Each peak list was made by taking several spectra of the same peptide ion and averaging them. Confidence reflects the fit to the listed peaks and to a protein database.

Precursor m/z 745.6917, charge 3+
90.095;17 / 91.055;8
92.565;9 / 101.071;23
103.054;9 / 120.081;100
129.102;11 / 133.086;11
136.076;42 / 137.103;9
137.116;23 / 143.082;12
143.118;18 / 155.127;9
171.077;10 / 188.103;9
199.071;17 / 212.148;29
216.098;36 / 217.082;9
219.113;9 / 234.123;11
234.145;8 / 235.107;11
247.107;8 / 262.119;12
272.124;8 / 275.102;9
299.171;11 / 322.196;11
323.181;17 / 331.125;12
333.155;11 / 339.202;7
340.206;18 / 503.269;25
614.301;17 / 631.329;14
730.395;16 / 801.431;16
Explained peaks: Q immonium at 101.071, F immonium at 120.081, Y immonium at 136.076, a2 at 188.103, b2-NH3 at 199.071, b2 at 216.098, internal VDG at 272.124, internal AVQ at 299.171, b3 at 331.125
Best match: NTDFFGLVDGLNF[Deamidated]AVQYQGK[Deamidated] (confidence 0.60)

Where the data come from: The sample material stems from Escherichia coli. Which fragmentation method? HCD.